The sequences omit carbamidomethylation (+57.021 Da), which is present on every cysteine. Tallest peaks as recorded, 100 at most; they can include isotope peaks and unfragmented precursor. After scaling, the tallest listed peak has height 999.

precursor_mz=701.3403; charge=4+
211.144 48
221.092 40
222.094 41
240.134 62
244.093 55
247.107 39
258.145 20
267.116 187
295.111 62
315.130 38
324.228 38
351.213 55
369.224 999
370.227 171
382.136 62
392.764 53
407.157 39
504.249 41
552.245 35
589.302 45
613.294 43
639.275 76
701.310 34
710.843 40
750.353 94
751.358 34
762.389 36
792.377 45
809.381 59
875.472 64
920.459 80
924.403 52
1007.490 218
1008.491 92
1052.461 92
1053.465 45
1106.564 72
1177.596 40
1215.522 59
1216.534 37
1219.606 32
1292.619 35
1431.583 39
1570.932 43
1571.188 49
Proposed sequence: MYQ(deam)KPIIQSEYGADAVSGLHEDPPR (prob. 0.98)
Mods: deamidation on Q3 | Calculated monoisotopic mass: 2801.3330 Da | Matched intensity: 79% | Cleavages seen: 14 of 24 | Protein match: Beta-glucuronidase (Gusb, P06760) | Organism: Rattus norvegicus | Measured neutral mass: 2801.332 Da
Annotated peaks: 211.144 is int PI; 221.092 is int YG; 244.093 is int GAD; 258.145 is int Q(deam)K; 267.116 is a2; 295.111 is b2; 315.130 is int GADA; 324.228 is int PII; 351.213 is y3-H2O; 369.224 is y3; 370.227 is y3 iso1; 382.136 is int HED; 407.157 is int YGAD; 504.249 is y9++; 552.245 is b4; 589.302 is y11++; 613.294 is y5; 710.843 is y14++; 750.353 is y6; 751.358 is y6 iso1; 762.389 is b6; 792.377 is y15++; 875.472 is b7; 920.459 is y8; 1007.490 is y9; 1008.491 is y9 iso1; 1106.564 is y10; 1177.596 is y11; 1219.606 is b10; 1292.619 is y12

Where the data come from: The sample was sourced from Rattus norvegicus. Conditions of this sample: method: nanoLC-MS/MS, data-dependent acquisition, label-free. Peptides were generated by digestion with trypsin.